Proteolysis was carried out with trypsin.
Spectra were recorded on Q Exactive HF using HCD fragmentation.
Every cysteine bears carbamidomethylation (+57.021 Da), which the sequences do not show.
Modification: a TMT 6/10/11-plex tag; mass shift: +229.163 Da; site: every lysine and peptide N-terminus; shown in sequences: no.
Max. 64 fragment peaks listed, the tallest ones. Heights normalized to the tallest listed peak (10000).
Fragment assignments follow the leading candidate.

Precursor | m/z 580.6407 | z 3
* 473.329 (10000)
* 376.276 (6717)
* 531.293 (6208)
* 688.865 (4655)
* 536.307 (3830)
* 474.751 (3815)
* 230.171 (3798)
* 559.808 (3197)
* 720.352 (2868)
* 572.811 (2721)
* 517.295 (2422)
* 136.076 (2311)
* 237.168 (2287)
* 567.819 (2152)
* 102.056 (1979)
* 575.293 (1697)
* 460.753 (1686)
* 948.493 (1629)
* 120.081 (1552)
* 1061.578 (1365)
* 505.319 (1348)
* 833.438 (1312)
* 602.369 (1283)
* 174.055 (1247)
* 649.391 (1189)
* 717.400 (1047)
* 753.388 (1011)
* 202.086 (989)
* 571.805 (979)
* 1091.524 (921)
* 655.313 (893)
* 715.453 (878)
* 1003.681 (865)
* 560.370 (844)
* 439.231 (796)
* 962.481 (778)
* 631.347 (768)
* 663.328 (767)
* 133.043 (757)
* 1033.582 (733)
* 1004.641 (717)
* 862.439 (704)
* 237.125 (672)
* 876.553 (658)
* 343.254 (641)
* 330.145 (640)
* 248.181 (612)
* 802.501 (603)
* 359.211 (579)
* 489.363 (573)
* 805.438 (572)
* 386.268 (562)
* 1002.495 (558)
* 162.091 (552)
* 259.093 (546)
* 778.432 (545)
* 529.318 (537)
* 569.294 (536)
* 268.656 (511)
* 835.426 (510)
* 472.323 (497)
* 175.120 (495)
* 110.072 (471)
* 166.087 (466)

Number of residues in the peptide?
The peptide has 11 residues.

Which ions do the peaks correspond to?
102.056 is E immonium | 120.081 is F immonium | 133.043 is C(cam) immonium | 230.171 is whole tag | 268.656 is y2^2 | 376.276 is y1 | 536.307 is y2 | 649.391 is y3 | 663.328 is b4 | 720.352 is b5 | 778.432 is y4 | 805.438 is a6 | 833.438 is b6 | 962.481 is b7 | 1091.524 is b8

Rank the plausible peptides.
GFNDGLEELCK [near certain]

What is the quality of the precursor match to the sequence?
The theoretical m/z is 580.6395, which gives an error of +2.1 ppm.

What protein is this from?
Exocyst complex component 7 (Exoc7, O54922), residues 576 to 586.